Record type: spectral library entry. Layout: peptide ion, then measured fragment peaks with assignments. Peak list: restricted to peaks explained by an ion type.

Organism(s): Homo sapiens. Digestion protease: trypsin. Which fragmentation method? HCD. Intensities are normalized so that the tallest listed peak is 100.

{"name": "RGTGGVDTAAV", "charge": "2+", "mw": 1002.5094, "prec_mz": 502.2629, "peak_list": [[115.087, 4, "int. AA-CO"], [118.087, 47, "y1+"], [143.082, 7, "int. AA"], [145.097, 2, "int. TA-CO"], [171.113, 3, "y2-H2O+"], [173.093, 3, "int. TA"], [189.123, 60, "y2+"], [199.072, 21, "int. DT-H2O"], [217.082, 3, "int. DT"], [244.128, 2, "int. TAA"], [264.647, 3, "b6++"], [270.110, 3, "int. DTA-H2O"], [288.121, 2, "int. DTA"], [313.156, 2, "b7-H2O++"], [322.161, 7, "b7++"], [363.681, 63, "b8-H2O++"], [372.197, 2, "b4+"], [372.686, 29, "b8++"], [399.199, 35, "b9-H2O++"], [408.204, 4, "b9++"], [429.220, 12, "b5+"], [443.722, 2, "b10++"], [500.296, 6, "a6+"], [528.289, 28, "b6+"], [643.316, 51, "b7+"], [726.353, 59, "b8-H2O+"], [744.363, 59, "b8+"], [787.406, 37, "a9+"], [815.400, 100, "b9+"], [858.442, 25, "a10+"], [886.437, 51, "b10+"]]}
Confidence in the match: very high, 99%